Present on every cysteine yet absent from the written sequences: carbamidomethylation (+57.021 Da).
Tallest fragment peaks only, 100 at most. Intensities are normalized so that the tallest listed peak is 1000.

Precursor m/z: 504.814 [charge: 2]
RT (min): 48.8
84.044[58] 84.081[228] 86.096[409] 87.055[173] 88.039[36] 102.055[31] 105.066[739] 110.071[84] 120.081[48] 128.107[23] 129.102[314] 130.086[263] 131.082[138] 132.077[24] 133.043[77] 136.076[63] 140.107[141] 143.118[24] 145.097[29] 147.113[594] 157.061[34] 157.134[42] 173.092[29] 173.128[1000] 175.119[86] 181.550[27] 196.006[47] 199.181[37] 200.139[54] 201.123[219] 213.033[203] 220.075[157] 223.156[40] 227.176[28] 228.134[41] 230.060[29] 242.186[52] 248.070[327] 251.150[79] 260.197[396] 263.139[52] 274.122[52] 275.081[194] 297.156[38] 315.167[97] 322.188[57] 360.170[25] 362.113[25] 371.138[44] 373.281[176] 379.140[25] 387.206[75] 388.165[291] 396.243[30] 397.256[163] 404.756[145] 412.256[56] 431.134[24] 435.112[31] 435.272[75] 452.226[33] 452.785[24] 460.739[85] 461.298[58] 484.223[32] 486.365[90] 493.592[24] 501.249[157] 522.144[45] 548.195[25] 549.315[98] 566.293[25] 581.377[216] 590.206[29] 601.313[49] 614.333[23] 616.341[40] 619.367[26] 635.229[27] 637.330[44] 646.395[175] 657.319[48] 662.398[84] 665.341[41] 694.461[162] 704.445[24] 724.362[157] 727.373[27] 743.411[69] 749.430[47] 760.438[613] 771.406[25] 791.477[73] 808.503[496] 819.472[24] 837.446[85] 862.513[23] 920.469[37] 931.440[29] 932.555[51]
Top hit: SLNLK(+56.03)HIK [good, 90%]
Modified residues: propionylation on K5; Calculated mass: 1007.6128 Da; Matched intensity: 48%; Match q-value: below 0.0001; Taxon: Homo sapiens; Precursor neutral mass: 1007.613 Da; Order not shown by the fragments: none
Assignments:
84.081 → imm(K-NH3)
86.096 → imm(L/I)
87.055 → imm(N)
110.071 → imm(H)
129.102 → y(1)-H2O
130.086 → y(1)-NH3
147.113 → y(1)
173.128 → a(2)
201.123 → b(2)
242.186 → y(2)-H2O
260.197 → y(2)
297.156 → b(3)-H2O
315.167 → b(3)
396.243 → y(6)-NH3++
397.256 → y(3)
404.756 → y(6)++
412.256 → int(NLK(+56.03))
435.272 → int(LK(+56.03)H)
452.785 → y(7)-NH3++
461.298 → y(7)++
549.315 → int(NLK(+56.03)H)
581.377 → y(4)
694.461 → y(5)
749.430 → b(6)
791.477 → y(6)-NH3
808.503 → y(6)
862.513 → b(7)

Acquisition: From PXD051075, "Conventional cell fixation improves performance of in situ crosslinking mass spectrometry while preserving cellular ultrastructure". The study covers Escherichia coli and Homo sapiens. Proteins were digested with trypsin. Note that the data were acquired on Orbitrap Eclipse with HCD fragmentation.